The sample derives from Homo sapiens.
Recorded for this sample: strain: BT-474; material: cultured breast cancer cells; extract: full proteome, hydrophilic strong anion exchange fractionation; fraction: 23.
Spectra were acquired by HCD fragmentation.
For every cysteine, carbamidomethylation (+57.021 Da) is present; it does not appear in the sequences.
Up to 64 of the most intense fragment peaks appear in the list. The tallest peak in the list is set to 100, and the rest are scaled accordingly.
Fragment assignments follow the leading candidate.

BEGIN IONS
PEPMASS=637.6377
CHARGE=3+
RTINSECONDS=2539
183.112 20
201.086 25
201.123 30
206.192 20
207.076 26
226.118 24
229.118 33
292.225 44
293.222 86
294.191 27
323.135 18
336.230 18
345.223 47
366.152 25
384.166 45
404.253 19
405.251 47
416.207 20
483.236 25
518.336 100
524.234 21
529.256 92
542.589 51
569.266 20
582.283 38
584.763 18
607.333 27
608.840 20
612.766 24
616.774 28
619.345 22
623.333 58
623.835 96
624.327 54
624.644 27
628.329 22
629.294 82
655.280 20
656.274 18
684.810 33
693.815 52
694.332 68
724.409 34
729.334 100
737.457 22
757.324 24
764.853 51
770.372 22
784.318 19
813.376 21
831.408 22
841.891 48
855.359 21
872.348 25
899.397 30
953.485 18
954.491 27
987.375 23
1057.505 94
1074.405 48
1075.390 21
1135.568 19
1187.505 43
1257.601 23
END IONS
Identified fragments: a2+ = 201.12, int GPA = 226.12, b2+ = 229.12, y3+ = 345.22, y7++ = 416.21, y9++ = 529.26, y15+++ = 542.59, y11++ = 629.29, y12-H2O++ = 684.81, y12++ = 693.82, y13++ = 729.33, y14++ = 764.85, y15++ = 813.38, y7+ = 831.41, y16++ = 841.89, y17++ = 899.40, y9+ = 1057.51
Potential peptides: {"LDGPAAEAEPEHSFDGLR": "firm, 99%"}
PTMs: none; Chemical formula: C82H123N23O30; Bonds covered: 10 of 17; Organism: Homo sapiens; Order taken from the database: A8-E9, P10-E11, H12-D15, G16-R18